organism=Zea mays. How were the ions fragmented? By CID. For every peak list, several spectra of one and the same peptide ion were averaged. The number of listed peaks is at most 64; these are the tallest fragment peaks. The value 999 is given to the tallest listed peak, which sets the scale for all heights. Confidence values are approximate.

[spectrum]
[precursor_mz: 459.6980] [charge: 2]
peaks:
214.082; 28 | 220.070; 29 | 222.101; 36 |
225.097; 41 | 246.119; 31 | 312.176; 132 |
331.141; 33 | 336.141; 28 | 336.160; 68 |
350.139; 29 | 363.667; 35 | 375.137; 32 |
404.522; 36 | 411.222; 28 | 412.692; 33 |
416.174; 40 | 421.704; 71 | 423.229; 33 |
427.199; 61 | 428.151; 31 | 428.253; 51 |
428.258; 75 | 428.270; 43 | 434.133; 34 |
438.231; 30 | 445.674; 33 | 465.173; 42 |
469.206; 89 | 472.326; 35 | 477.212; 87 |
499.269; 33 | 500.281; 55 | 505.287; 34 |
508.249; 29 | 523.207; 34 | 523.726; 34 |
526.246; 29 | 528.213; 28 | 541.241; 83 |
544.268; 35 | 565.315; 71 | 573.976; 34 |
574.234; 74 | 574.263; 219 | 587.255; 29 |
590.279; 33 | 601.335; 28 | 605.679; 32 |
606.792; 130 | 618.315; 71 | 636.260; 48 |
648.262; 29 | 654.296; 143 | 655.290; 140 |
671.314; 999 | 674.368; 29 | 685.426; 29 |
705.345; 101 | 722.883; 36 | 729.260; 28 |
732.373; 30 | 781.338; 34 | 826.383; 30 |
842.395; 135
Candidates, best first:
1. SC[+57.0215]PFDHR (99%)
Modified residues: carbamidomethylation on C2
Calculated mass: 917.3814 Da
Matched intensity: 39%
Residues the ladder does not order: H6-R7
Annotation: 220.07 a2; 312.18 y2; 336.16 y5^2; 416.17 y6^2; 427.20 y3; 574.26 y4; 654.30 y5-NH3; 671.31 y5